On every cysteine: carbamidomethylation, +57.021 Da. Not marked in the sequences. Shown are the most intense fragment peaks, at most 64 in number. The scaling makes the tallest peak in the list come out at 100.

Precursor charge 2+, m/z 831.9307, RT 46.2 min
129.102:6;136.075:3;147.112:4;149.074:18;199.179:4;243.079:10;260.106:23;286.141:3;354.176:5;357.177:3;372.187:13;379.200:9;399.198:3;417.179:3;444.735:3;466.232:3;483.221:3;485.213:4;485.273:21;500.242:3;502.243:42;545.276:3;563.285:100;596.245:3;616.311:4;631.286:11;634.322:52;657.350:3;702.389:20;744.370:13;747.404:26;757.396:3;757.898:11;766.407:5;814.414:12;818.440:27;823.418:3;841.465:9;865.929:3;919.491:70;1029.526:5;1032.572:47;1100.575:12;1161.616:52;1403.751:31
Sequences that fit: {"MQK[+114.0429]EITALAPSTMK": "confident, 99%"}
Elemental formula: C70H123N19O23S2; Precursor mass error: -0.7 ppm; Matched intensity: 87%; Bond coverage: 12 of 13
Ions assigned: 147.112 y1; 379.200 y3; 466.232 y4; 563.285 y5; 634.322 y6; 747.404 y7; 818.440 y8; 919.491 y9; 1032.572 y10; 1161.616 y11; 1403.751 y12; 766.407 y13^2; 260.106 b2; 502.243 b3; 631.286 b4; 744.370 b5; 1100.575 b9; 129.102 y1-H2O; 545.276 y5-H2O; 616.311 y6-H2O; 757.898 y13-NH3^2; 243.079 b2-NH3; 485.213 b3-NH3; 823.418 precursor-NH3^2; 286.141 int PST; 354.176 int K[+114.0429]E-H2O; 357.177 int APST; 372.187 int K[+114.0429]E; 417.179 int PSTM; 485.273 int K[+114.0429]EI; 500.242 int QK[+114.0429]E

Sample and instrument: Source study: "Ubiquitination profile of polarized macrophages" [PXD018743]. Source species: Mus musculus. Peptides were generated by digestion with trypsin. Tandem mass spectra were obtained on Q Exactive by means of HCD fragmentation.